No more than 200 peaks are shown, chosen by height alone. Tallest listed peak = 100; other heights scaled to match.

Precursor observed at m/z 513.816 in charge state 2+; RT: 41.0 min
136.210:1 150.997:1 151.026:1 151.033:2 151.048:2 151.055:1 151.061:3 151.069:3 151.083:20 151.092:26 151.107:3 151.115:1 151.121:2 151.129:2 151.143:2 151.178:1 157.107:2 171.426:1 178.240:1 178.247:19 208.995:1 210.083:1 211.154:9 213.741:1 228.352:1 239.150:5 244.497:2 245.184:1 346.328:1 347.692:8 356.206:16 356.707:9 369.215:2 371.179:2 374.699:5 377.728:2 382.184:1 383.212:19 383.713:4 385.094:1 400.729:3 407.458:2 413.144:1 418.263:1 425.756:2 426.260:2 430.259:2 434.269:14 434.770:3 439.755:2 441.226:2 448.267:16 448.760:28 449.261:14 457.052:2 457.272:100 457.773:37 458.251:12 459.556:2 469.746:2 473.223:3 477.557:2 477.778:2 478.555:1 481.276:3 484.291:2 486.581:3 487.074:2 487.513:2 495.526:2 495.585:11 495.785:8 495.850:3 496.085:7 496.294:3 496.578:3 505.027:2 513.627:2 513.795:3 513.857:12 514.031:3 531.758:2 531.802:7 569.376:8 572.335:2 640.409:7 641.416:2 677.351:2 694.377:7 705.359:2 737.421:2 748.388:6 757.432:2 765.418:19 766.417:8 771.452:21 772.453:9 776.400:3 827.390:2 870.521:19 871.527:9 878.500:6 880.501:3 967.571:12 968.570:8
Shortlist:
  RVMAPRALL (0.99)
PTMs: none; Elemental formula: C45H83N15O10S; Calculated monoisotopic mass: 1025.6168 Da; Bonds covered: 7 of 8; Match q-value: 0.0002; Residues whose order the peaks leave open: P5-R6
Annotation: b2-NH3+ at 239.150, y2+ at 245.184, b6-NH3++ at 347.692, b6++ at 356.206, b6++ isotope at 356.707, b7-NH3++ at 383.212, b7-NH3++ isotope at 383.713, a4+ at 430.259, b8-NH3++ at 439.755, b4-NH3+ at 441.226, b8++ at 448.267, b4+ at 458.251, y5+ at 569.376, y6+ at 640.409, y6+ isotope at 641.416, b6-NH3+ at 694.377, b7-NH3+ at 765.418, b7-NH3+ isotope at 766.417, y7+ at 771.452, y7+ isotope at 772.453, y8+ at 870.521, y8+ isotope at 871.527, b8-NH3+ at 878.500

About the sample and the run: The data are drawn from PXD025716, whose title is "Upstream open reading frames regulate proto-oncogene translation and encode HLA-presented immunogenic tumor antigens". Species sampled: Homo sapiens. Immunopeptidome study searching for HLA class I ligands derived from upstream open reading frames (uORFs) in malignant and benign tissues to find tumor-associated antigens. This deposit holds only benign CD34-enriched hematopoietic progenitor cells from five donors, each measured in 3 to 5 technical replicate injections. Recorded for this sample: material: CD34-enriched hematopoietic progenitor cells from mobilized blood; clinical group: benign (no hematological malignancy); extract: HLA class I peptides (W6/32 immunoaffinity); method: nano-LC-MS/MS, Orbitrap Fusion Lumos, CID, positive. Prep note: protease digestion skipped. Dissociation method: CID.